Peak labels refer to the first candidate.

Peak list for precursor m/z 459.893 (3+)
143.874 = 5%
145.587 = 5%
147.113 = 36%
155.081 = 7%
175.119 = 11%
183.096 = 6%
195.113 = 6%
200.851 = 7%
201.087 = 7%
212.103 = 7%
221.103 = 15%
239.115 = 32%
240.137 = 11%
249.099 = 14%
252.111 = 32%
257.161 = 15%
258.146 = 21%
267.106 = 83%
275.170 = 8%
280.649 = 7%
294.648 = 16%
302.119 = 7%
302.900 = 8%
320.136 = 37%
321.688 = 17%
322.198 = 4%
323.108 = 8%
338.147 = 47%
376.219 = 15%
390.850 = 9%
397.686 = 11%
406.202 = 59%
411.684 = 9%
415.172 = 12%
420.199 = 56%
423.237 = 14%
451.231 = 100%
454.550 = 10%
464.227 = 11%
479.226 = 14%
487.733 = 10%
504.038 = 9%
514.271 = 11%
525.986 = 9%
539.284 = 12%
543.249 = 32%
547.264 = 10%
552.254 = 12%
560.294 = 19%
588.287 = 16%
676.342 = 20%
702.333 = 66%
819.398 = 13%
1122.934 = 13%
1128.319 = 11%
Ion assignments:
147.113  y_1 +K
275.170  y_2 +Q
376.219  y_3 +T
539.284  y_4 +Y
676.342  y_5 +H
464.227  y_7²⁺ +HN
267.106  b_2 +HE
338.147  b_3 +A
451.231  b_4 +L
588.287  b_5 +H
294.648  b_5²⁺
702.333  b_6 +N
420.199  b_7²⁺ +H
552.254  b_9²⁺ +YT
257.161  y_2-H2O
258.146  y_2-NH3
249.099  b_2-H2O
320.136  b_3-H2O
411.684  b_7-NH3²⁺
543.249  b_9-H2O²⁺
239.115  a_2
423.237  a_4
560.294  a_5
201.087  int(EA)
252.111  int(HN)
415.172  int(NHY)
Sequence: HEALHNHYTQK
Assignment confidence: almost certain, 99%
Chemical formula: C60H88N20O18
Theoretical neutral mass: 1376.6585 Da
Explained intensity: 70%
Termini: one end was not made by the enzyme
Residues whose order the peaks leave open: H1-E2

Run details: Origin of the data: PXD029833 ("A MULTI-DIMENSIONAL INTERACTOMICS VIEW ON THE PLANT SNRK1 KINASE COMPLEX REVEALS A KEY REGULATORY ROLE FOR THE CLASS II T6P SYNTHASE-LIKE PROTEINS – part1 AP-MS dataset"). The specimen is from Arabidopsis thaliana. The study maps the protein interaction landscape of the plant SnRK1 kinase complex in Arabidopsis. This part holds affinity purification–mass spectrometry runs of GSrhino-tagged SnRK1 subunits and interactors, expressed in cell cultures or seedlings, with some experiments using DSP cross-linking or digitonin. Proteolysis: trypsin.